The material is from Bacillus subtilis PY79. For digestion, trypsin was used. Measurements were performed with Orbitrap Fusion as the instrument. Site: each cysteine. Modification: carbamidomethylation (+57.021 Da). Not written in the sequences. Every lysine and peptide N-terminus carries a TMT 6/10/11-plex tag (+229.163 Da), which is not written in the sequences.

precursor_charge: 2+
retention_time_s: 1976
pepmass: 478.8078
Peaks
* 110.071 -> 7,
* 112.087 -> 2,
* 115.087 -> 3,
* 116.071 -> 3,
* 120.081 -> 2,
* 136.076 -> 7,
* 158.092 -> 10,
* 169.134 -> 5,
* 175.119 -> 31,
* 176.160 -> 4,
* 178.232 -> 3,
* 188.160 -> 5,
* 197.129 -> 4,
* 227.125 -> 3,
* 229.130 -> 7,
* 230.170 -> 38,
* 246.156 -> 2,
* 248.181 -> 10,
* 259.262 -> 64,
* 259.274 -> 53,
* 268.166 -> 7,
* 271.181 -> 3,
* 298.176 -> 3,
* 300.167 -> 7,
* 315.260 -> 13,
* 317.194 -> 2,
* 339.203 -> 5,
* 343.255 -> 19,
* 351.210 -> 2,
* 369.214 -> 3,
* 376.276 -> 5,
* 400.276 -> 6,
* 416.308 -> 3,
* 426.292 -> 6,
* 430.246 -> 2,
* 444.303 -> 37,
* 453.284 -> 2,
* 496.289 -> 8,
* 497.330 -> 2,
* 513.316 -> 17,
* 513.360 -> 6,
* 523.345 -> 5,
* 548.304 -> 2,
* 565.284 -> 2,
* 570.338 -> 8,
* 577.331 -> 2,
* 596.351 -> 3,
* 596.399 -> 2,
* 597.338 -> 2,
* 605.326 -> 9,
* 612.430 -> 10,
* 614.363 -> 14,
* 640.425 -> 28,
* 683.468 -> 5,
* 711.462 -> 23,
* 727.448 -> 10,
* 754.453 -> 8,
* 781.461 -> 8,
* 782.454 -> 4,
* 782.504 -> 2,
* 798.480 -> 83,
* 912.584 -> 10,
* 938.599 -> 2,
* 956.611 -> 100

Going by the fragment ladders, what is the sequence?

Precursor m/z 478.8078 at 2+ works out to 955.601 Da neutral mass.

With water plus a proton (19.018) as the starting point, the y ladder from the C-terminus reads:
y1 175.119: +156.101 = R
y2 246.156: +71.037 = A
y3 317.194: +71.038 = A
y5 513.316: +196.122 = a gap that fits P + V (order open)
y6 614.363: +101.047 = T
Between the last y ion and the whole peptide (MH+): 342.25 = L/I with the terminal +229.16

The b ladder begins at 1.007 (a proton) and is read from the N-terminus:
b1 343.255: +342.248 = L/I with the terminal +229.16
b2 444.303: +101.048 = T
b4 640.425: +196.122 = a gap that fits P + V (order open)
b5 711.462: +71.037 = A
b6 782.504: +71.042 = A
From the last b ion to the whole peptide (MH+ - H2O): 156.09 = R

These singly charged ions give only part of the sequence: LT<196.122>AAR. Mass does not tell L from I, so L stands for either.

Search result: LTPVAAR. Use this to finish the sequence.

PV accounts for the 196.122 gap (calc. 196.121).
Total: 955.602 Da calculated, 955.601 Da from the precursor.

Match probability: 0.99
Ions assigned: {"imm(R-17)": 112.087, "y1-17": 158.092, "y1": 175.119, "y2-17": 229.130, "tag ion": 230.170, "y2": 246.156, "PVA internal": 268.166, "TPV internal": 298.176, "y3-17": 300.167, "a1": 315.260, "y3": 317.194, "PVAA internal": 339.203, "b1": 343.255, "TPVA internal": 369.214, "a2": 416.308, "b2-18": 426.292, "b2": 444.303, "y5-17": 496.289, "y5": 513.316, "a3": 513.360, "b3-18": 523.345, "y6-18": 596.351, "y6-17": 597.338, "a4": 612.430, "y6": 614.363, "b4": 640.425, "a5": 683.468, "b5": 711.462, "b6": 782.504, "precursor": 956.611}